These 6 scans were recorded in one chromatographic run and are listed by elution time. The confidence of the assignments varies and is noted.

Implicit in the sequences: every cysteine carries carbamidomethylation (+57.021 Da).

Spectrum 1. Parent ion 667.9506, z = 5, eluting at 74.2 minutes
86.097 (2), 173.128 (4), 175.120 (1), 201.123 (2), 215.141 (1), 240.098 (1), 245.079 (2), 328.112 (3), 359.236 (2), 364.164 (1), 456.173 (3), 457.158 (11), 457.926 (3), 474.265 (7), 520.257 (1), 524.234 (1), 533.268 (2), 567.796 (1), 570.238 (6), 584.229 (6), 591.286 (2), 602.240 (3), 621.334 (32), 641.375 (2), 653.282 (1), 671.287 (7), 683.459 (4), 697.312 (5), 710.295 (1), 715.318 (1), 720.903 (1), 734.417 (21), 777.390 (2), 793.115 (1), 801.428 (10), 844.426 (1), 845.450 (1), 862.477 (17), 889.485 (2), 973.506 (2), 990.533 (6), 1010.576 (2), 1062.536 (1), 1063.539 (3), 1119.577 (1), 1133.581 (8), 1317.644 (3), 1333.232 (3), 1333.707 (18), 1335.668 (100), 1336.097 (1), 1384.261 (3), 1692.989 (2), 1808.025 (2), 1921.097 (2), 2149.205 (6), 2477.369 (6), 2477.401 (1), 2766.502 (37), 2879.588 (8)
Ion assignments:
- 683.459: y6+
- 1692.989: y16+
- 1808.025: y17+
- 1921.097: y18+
- 1010.576: y19++
- 2149.205: y20+
- 2477.369: y23+
- 1333.232: y25++
- 2766.502: y26+
- 2879.588: y27+
- 328.112: b3+
- 457.158: b4+
- 570.238: b5+
- 671.287: b6+
- 653.282: b6-H2O+
- 710.295: b7-H2O+
- 86.097: imm. L/I
Proposed peptide: [Gln->pyro-Glu]-QTDELTGMTNIEVLDAKDRPAAGKDIRPAVK
How sure: 90%
Explained intensity: 26%
Protein's organism: Pseudomonas fluorescens
Likely interfering peptide: ESEQQIFDALR (2+), giving y1+ 175.120, y4+ 474.265, b5+ 602.240, y5+ 621.334, y6+ 734.417, y7+ 862.477, y8+ 990.533, y9+ 1119.577

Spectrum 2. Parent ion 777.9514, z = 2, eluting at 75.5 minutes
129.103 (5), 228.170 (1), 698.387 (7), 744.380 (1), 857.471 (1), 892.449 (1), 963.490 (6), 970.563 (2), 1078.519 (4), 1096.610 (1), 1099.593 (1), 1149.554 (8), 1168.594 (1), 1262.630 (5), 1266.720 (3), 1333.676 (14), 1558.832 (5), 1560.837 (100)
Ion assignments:
- 744.380: y7+
- 857.471: y8+
- 970.563: y9+
- 1099.593: y10+
- 129.103: y1-H2O+
Proposed peptide: TLKLELLSVEGQPK
How sure: 90%
Explained intensity: 7%

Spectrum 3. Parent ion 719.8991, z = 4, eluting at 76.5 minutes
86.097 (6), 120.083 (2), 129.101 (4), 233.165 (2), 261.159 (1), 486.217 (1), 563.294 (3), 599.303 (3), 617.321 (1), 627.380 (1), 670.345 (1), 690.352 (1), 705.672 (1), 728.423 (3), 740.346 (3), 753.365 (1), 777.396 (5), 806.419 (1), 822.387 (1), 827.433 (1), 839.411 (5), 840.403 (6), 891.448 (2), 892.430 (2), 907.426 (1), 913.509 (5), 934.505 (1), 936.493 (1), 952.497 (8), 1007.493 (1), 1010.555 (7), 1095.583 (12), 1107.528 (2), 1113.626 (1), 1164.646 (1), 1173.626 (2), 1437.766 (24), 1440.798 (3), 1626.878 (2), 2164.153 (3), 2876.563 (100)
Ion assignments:
- 627.380: y5+
- 728.423: y6+
- 1010.555: y9+
- 1173.626: y10+
- 1626.878: y14+
- 261.159: b2+
- 913.509: b8+
- 1113.626: b10+
- 233.165: a2+
- 2876.563: prec+
- 86.097: imm. L/I
Proposed peptide: IFEANKPLLSHPDKIYPGQTLRIPE
How sure: 90%
Explained intensity: 56%

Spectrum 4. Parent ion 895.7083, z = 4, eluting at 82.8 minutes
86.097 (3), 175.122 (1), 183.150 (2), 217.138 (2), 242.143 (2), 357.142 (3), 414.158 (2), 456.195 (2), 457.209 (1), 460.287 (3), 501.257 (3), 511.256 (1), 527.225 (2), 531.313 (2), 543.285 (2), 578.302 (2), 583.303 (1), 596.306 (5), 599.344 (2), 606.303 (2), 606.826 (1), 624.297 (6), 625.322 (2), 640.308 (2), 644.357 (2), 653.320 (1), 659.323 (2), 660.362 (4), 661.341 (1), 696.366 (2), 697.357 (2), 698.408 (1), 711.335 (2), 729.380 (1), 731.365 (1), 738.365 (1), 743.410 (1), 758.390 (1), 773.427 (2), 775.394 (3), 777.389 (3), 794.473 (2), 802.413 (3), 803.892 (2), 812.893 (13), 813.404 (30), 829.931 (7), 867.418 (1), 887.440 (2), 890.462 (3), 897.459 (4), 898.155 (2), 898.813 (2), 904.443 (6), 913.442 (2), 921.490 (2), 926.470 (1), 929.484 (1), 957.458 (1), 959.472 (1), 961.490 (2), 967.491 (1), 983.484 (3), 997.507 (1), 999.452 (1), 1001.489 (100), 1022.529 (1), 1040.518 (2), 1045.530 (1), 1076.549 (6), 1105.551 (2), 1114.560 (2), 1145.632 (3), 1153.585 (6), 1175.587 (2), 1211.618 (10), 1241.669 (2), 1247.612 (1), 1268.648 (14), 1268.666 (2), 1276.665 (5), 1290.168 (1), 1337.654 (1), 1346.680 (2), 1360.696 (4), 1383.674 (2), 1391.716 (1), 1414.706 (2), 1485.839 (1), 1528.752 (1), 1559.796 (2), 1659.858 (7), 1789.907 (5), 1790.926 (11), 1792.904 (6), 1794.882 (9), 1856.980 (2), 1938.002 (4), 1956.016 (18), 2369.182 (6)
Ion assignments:
- 175.122: y1+
- 460.287: y4+
- 660.362: y6+
- 775.394: y7+
- 904.443: y8+
- 1001.489: y9+
- 501.257: y9++
- 1114.560: y10+
- 1211.618: y11+
- 1268.648: y12+
- 1383.674: y13+
- 812.893: y16++
- 961.490: y19++
- 731.365: b7+
- 802.413: b8+
- 1045.530: b10+
- 1247.612: b12+
- 1360.696: b13+
- 1559.796: b16+
- 829.931: b17++
- 1856.980: b19+
- 1956.016: b20+
- 2369.182: b25+
- 1290.168: b27++
- 983.484: y9-H2O+
- 803.892: y16-H2O++
- 1659.858: y34-NH3++
- 1414.706: b14-NH3+
- 1938.002: b20-H2O+
- 217.138: a2+
- 357.142: internal PGSD
- 414.158: internal PGSDG
- 86.097: imm. L/I
Proposed peptide: LMGDKVSAKDAMIAAGVPTVPGSDGPLPEDEATALR
How sure: 99%
Explained intensity: 56%

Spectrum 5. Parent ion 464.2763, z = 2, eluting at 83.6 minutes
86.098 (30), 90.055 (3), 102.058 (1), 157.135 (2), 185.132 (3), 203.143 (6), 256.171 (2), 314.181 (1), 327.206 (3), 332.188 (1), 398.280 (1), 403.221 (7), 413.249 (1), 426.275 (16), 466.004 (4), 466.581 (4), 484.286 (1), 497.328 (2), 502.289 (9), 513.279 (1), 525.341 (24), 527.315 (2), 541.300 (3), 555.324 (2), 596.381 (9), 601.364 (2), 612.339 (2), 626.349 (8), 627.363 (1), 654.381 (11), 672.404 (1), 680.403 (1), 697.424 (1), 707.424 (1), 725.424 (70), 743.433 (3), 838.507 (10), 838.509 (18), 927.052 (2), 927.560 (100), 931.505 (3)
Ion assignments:
- 90.055: y1+
- 203.143: y2+
- 332.188: y3+
- 403.221: y4+
- 502.289: y5+
- 601.364: y6+
- 672.404: y7+
- 743.433: y8+
- 185.132: b2+
- 256.171: b3+
- 327.206: b4+
- 426.275: b5+
- 525.341: b6+
- 596.381: b7+
- 725.424: b8+
- 838.507: b9+
- 484.286: y5-H2O+
- 654.381: y7-H2O+
- 707.424: b8-H2O+
- 157.135: a2+
- 398.280: a5+
- 927.560: prec+
- 86.098: imm. L/I
Proposed peptide: ALAAVVAEIA
How sure: 70%
Other candidates: ALAAVVAELA, 30%
The I/L forms fit the peaks equally well.

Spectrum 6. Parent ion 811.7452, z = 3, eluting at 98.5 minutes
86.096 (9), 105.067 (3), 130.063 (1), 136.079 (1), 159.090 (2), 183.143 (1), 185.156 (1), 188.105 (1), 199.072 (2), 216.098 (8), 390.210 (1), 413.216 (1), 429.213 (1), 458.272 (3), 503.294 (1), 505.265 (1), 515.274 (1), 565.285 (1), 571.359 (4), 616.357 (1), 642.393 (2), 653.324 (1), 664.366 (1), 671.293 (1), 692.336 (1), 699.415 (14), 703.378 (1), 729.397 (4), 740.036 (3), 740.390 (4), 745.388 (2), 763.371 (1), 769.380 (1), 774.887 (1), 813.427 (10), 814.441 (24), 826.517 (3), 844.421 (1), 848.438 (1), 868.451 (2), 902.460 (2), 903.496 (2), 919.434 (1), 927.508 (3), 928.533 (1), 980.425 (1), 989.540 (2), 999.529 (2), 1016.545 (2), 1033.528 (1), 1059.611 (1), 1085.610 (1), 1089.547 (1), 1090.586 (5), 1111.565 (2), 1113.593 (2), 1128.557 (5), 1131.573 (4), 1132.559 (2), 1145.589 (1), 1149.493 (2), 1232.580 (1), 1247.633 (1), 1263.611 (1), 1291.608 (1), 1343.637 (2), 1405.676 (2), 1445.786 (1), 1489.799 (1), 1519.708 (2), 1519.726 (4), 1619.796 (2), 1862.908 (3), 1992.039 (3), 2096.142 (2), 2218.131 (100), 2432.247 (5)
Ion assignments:
- 458.272: y4+
- 571.359: y5+
- 642.393: y6+
- 699.415: y7+
- 814.441: y8+
- 1090.586: y10+
- 1992.039: y17+
- 2218.131: y19+
- 216.098: b2+
- 1343.637: b11+
- 1619.796: b13+
- 199.072: b2-NH3+
- 188.105: a2+
- 86.096: imm. L/I
- 159.090: imm. W
Proposed peptide: SQPEFSRPVWEYLDGALSPVR
How sure: 90%
Explained intensity: 61%

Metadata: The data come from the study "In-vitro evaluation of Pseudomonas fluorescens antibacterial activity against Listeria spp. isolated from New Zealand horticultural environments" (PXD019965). Source species: Pseudomonas fluorescens. Pseudomonas fluorescens isolates from an apple packhouse that inhibit Listeria on solid media were profiled by whole-cell lysate proteomics to compare secretion system proteins, especially the type VI secretion system, among strains. Four strains were analysed. Experimental condition: material: cells; medium: BHI broth; time: 24 h growth; extract: whole-cell lysate, tryptic digest. Digestion protease: trypsin. The spectra were recorded on TripleTOF 6600.